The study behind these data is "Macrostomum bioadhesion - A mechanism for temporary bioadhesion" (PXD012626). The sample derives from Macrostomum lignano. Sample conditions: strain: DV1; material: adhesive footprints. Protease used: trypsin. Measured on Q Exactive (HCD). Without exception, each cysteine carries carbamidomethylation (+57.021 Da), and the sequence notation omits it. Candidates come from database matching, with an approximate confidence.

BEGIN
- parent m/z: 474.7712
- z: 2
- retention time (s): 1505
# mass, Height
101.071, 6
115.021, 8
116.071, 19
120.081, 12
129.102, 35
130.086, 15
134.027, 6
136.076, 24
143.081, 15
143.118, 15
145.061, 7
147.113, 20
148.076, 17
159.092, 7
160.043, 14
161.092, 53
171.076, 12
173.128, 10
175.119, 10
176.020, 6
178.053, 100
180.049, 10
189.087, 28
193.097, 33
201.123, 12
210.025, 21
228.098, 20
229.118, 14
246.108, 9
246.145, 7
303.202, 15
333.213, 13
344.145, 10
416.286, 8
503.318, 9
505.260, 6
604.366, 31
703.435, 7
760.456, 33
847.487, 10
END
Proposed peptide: TSGVTSLGVK (prob. 99%)
Modifications: none | Elemental formula: C40H73N11O15 | Calculated monoisotopic mass: 947.5288 Da | Precursor mass error: -1.0 ppm | Share of listed intensity explained: 43% | Bond coverage: 8 of 9 | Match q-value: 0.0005 | Precursor neutral mass: 947.528 Da
Fragment annotation:
y_1-H2O+	129.102
y_1-NH3+	130.086
y_1+	147.113
a_2+	161.092
b_2-H2O+	171.076
b_2+	189.087
b_3-H2O+	228.098
b_3+	246.108
y_3+	303.202
y_4+	416.286
y_5+	503.318
y_6+	604.366
y_7+	703.435
y_8+	760.456
y_9+	847.487